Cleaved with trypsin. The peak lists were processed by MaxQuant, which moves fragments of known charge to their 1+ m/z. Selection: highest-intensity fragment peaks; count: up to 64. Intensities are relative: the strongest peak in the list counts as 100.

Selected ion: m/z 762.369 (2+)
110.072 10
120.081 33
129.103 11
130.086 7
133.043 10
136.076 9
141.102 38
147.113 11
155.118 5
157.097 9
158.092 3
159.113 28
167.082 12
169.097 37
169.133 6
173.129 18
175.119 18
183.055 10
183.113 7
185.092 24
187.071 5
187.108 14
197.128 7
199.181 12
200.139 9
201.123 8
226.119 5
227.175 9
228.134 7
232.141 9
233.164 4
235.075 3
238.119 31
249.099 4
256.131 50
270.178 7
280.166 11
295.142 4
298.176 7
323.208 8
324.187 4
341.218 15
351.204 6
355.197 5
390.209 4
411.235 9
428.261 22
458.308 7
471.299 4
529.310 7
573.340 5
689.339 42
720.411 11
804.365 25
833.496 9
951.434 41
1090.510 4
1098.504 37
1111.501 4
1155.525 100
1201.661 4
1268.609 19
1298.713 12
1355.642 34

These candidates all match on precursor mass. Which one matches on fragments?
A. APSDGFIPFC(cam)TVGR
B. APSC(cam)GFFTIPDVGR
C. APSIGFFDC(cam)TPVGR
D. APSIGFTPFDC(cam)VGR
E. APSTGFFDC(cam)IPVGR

The answer is APSIGFFDC(cam)TPVGR, option C.

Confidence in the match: high
Explained peaks: 120.081 [immonium F]; 129.103 [internal-VG-CO]; 133.043 [immonium C(cam)]; 141.102 [a2]; 157.097 [internal-VG]; 158.092 [y1-NH3]; 167.082 [internal-PS-H2O]; 169.097 [b2]; 169.133 [internal-PV-CO]; 173.129 [internal-SI-CO]; 175.119 [y1]; 183.113 [internal-SI-H2O]; 185.092 [internal-PS]; 197.128 [internal-PV]; 201.123 [internal-SI]; 228.134 [a3]; 232.141 [y2]; 238.119 [b3-H2O]; 256.131 [b3]; 280.166 [internal-PSI-H2O]; 295.142 [internal-FF]; 298.176 [internal-PSI]; 351.204 [b4-H2O]; 355.197 [internal-PSIG]; 411.235 [y4-NH3]; 428.261 [y4]; 529.310 [y5]; 689.339 [y6]; 804.365 [y7]; 951.434 [y8]; 1098.504 [y9]; 1155.525 [y10]; 1268.609 [y11]; 1355.642 [y12]